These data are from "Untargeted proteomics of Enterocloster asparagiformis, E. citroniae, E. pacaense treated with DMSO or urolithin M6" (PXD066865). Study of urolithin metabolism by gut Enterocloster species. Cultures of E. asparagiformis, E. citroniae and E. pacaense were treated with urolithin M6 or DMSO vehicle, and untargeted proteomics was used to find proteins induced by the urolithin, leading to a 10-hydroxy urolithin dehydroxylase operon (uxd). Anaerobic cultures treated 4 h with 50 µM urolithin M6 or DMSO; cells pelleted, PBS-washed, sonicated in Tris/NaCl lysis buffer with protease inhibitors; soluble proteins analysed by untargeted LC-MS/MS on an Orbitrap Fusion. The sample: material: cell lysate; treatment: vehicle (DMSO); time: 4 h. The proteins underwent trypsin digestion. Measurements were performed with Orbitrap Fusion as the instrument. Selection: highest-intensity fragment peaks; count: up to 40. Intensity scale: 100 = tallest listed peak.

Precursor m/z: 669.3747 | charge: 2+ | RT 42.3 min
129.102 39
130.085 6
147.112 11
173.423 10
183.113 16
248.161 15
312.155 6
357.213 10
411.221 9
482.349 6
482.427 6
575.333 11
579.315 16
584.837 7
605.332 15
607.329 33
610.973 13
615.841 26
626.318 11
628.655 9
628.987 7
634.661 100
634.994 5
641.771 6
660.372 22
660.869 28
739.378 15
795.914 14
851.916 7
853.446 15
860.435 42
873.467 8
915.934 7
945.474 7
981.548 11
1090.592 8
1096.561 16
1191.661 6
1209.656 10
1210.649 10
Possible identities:
- KLDKNISQYTK (0.99)
PTMs: none
Elemental formula: C59H100N16O19
Precursor mass error: -0.2 ppm
Bond coverage: 8 of 10
Neutral mass: 1336.735 Da
Interpreted peaks:
129.102	y1-H2O
130.085	y1-NH3
147.112	y1
248.161	y2
357.213	b3
411.221	y3
605.332	y10++
626.318	y5
660.372	prec-H2O++
660.869	prec-NH3++
853.446	y7
981.548	y8
1090.592	b9
1096.561	y9
1209.656	y10
1210.649	y10 isotope